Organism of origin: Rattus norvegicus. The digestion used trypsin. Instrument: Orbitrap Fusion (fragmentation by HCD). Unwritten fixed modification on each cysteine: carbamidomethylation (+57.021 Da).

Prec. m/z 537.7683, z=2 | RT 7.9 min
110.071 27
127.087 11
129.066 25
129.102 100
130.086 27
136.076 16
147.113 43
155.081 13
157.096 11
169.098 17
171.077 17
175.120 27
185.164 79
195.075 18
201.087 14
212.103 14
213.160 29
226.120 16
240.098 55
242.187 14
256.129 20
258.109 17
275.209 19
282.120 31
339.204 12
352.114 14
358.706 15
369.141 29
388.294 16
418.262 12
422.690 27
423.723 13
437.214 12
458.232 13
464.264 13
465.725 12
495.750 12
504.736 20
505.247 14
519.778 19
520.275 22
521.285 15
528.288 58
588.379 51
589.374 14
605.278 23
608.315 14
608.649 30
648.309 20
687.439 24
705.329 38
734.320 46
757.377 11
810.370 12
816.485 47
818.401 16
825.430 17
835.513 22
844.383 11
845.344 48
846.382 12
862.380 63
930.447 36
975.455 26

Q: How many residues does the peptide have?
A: The peptide is 9 residues long.

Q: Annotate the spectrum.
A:
y1-H2O	129.102
y1-NH3	130.086
y1	147.113
a2	185.164
b2	213.160
y7-H2O 2+	422.690
y5	605.278
y6	734.320
y7	862.380
y8	975.455

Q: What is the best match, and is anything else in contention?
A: VLQEAEEEK
Estimated probability: 0.99

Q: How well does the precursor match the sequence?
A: Calc. m/z 537.7693, error -1.9 ppm.

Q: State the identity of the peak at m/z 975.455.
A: At m/z 975.455 the ion is y8, which denotes the last 8 residues (LQEAEEEK), charge 1+.